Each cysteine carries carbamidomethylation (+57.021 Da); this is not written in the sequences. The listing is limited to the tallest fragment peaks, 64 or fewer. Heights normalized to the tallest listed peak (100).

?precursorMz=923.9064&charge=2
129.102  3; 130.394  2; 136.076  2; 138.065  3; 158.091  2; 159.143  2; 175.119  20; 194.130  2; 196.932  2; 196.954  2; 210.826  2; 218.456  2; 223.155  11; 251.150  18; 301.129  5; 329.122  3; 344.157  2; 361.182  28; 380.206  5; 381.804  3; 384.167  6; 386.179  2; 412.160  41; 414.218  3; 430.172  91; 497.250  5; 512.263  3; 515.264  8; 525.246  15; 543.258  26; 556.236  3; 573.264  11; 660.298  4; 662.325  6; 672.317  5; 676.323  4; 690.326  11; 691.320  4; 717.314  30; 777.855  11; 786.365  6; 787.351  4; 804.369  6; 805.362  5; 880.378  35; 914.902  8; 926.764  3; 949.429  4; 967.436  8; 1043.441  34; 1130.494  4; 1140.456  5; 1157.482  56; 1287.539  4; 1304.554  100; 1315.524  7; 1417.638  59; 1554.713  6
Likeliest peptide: EYHLFNYYGSPDADR [confident]
PTMs: none
Chemical formula: C84H111N21O27
Calculated monoisotopic mass: 1845.7958 Da
Share of listed intensity explained: 91%
Cleavages seen: 11 of 14
Taxon: Pseudoramibacter alactolyticus
Neutral mass: 1845.798 Da
Stretches of unproven order: E1-Y2, P11-D12, A13-D14
Identified fragments: y11+ (1304.554), b3+ (430.172), y12+ (1417.638), y10+ (1157.482), b3-H2O+ (412.160), y8+ (880.378), y9+ (1043.441), y7+ (717.314), y3+ (361.182), b4+ (543.258), y1+ (175.119), HL internal (251.150), b4-H2O+ (525.246), b5+ (690.326), HL-CO internal (223.155), y13++ (777.855), y5+ (573.264), prec-H2O++ (914.902), b7+ (967.436), a4+ (515.264), y13+ (1554.713), b6+ (804.369), b6-H2O+ (786.365), a5+ (662.325), y10-NH3+ (1140.456), b5-H2O+ (672.317), YH internal (301.129), y11-NH3+ (1287.539), b8+ (1130.494), b7-H2O+ (949.429), b6-NH3+ (787.351), y6+ (660.298), y5-NH3+ (556.236), HLFN internal (512.263), y3-NH3+ (344.157), y1-NH3+ (158.091), imm Y (136.076)

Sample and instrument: Organisms in this study: Anaerostipes caccae and Pseudoramibacter alactolyticus. The sample: material: cells; time: mid-exponential phase. Digested with trypsin. Instrument: Q Exactive, HCD.